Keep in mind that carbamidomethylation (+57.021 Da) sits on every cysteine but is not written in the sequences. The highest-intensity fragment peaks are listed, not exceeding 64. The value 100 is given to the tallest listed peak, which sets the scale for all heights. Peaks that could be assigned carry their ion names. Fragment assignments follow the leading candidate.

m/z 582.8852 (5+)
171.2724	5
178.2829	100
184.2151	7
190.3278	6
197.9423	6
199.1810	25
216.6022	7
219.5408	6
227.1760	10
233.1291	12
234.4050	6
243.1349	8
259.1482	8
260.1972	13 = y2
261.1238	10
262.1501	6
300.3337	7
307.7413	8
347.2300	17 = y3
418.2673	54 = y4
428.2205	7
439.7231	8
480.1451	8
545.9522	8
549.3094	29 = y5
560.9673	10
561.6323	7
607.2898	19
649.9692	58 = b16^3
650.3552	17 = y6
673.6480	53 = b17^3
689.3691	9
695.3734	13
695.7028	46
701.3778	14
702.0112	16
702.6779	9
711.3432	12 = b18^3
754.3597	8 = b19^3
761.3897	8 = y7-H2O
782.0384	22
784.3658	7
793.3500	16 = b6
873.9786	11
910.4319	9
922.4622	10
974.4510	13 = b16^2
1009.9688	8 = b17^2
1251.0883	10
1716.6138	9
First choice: KSFWEDVKVNFDDAHEAIETMASIK
Conf.: 90%
Chemical formula: C130H196N32O42S; Error: -0.3 ppm; Cleavages seen: 9 of 24; Precursor neutral mass: 2909.390 Da; Residues the ladder does not order: K1-D6, V7-E16, I24-K25

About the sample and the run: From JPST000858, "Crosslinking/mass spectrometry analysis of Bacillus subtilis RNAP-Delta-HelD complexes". Sample details: organism: Bacillus subtilis; material: purified RNA polymerase complex; genotype: RNAP from helD and rpoE (delta) deletion strain; treatment: HelD added; extract: unfractionated digest (10%). Digestion of the proteins employed trypsin. The instrument was Orbitrap Fusion Lumos.